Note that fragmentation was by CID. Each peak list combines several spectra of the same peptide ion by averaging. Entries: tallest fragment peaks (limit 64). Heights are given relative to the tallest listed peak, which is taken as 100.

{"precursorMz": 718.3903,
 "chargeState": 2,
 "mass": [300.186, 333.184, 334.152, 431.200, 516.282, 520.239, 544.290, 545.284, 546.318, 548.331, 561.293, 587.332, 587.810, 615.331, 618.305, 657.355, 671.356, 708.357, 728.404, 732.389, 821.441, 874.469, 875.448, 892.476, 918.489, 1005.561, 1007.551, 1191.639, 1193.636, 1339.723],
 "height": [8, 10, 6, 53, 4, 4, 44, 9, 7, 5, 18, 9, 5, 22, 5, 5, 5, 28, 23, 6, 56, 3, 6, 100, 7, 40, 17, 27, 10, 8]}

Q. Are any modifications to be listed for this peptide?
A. Modifications to report: none.

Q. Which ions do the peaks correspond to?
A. 333.184 [y3+], 561.293 [y5+], 708.357 [y6+], 821.441 [y7+], 892.476 [y8+], 1005.561 [y9+], 1191.639 [y10+], 431.200 [b3+], 544.290 [b4+], 728.404 [b6+], 874.469 [y8-H2O+], 587.810 [y10-NH3++], 334.152 [internal FW], 545.284 [b4+ M+1]

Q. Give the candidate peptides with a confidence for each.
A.
1) PFWLALFVEGTR | 99%